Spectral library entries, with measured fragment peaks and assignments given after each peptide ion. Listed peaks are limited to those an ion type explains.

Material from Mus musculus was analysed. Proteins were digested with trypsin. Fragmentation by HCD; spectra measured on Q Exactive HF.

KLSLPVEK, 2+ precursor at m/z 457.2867
129.102=100.0 "y1-H2O"
130.086=29.2 "y1-NH3"
147.112=40.9 "y1"
258.144=15.1 "y2-H2O"
276.153=15.4 "y2"
326.170=14.1 "internal PVE"
472.275=38.2 "y4"
672.389=21.0 "y6"
785.473=17.7 "y7"
Match probability: 0.99

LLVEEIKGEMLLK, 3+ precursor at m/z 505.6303
129.102=73.7 "y1-H2O"
130.086=47.4 "y1-NH3"
147.113=40.3 "y1"
199.180=100.0 "a2"
227.174=23.0 "b2"
242.185=4.7 "y2-H2O"
260.196=15.3 "y2"
358.158=25.8 "internal VEE"
431.193=4.8 "internal GEML"
471.238=5.1 "internal LVEE"
644.854=5.6 "y11²⁺"
645.359=6.7 "y11²⁺ iso1"
672.369=14.7 "y6-H2O"
690.385=27.4 "y6"
818.471=23.3 "y7"
931.557=7.9 "y8"
1189.630=8.2 "y10"
Match probability: 0.99

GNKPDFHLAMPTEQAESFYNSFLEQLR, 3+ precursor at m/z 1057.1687
120.081=28.5 "imm. F"
136.075=17.0 "imm. Y"
175.118=32.3 "y1"
181.096=15.5 "internal PT-H2O"
199.107=9.2 "internal PT"
283.139=19.0 "b3-NH3"
311.134=100.0 "internal EQA-H2O"
329.144=41.6 "internal EQA"
416.258=23.1 "y3"
456.206=24.8 "internal PTEQ"
545.299=24.5 "y4"
658.383=25.3 "y5"
681.332=17.2 "internal PDFHLA"
805.443=25.2 "y6"
874.468=57.8 "y7-H2O"
875.454=22.3 "y7-NH3"
892.489=37.3 "y7"
909.449=16.5 "b8"
980.488=28.2 "b9"
1006.530=58.5 "y8"
1111.532=56.0 "b10"
1169.585=74.4 "y9"
1316.654=34.9 "y10"
1403.693=51.5 "y11"
1532.744=30.7 "y12"
1603.751=24.5 "y13"
Match probability: 0.99

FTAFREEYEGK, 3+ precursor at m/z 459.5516
120.081=100.0 "imm. F"
129.102=29.7 "y1-H2O"
130.086=17.7 "y1-NH3"
136.075=19.5 "imm. Y"
147.112=18.3 "y1"
173.091=4.0 "internal TA"
186.122=6.6 "y2-H2O"
187.107=5.2 "y2-NH3"
204.134=22.2 "y2"
221.127=10.2 "a2"
315.165=5.6 "y3-H2O"
529.253=3.7 "y8²⁺"
564.767=7.5 "y9²⁺"
615.290=9.2 "y10²⁺"
Match probability: 0.99

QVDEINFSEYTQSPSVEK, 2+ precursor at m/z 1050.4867
120.081=35.4 "imm. F"
129.102=40.8 "y1-H2O"
130.086=11.5 "y1-NH3"
136.076=33.7 "imm. Y"
147.112=18.3 "y1"
200.138=71.6 "a2"
228.134=15.5 "b2"
245.075=77.4 "internal DE"
276.155=13.8 "y2"
325.149=13.3 "b3-H2O"
326.133=34.1 "b3-NH3"
454.191=17.4 "b4-H2O"
455.178=40.2 "b4-NH3"
472.203=37.1 "b4"
559.307=100.0 "y5"
646.338=46.9 "y6"
681.320=10.0 "b6-H2O"
875.434=18.9 "y8"
1038.498=10.1 "y9"
1167.549=12.9 "y10"
1254.574=49.8 "y11"
1401.634=33.4 "y12"
1515.688=41.6 "y13"
1628.761=12.9 "y14"
Match probability: 0.99

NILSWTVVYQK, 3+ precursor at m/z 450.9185
129.102=25.9 "y1-H2O"
130.086=13.5 "y1-NH3"
136.075=10.3 "imm. Y"
138.091=9.0 "y2²⁺"
147.112=16.0 "y1"
159.090=10.9 "imm. W"
200.138=100.0 "a2"
211.107=11.2 "b2-NH3"
228.133=28.5 "b2"
462.253=14.1 "y7²⁺"
505.771=25.4 "y8²⁺"
562.312=8.1 "y9²⁺"
Match probability: 0.90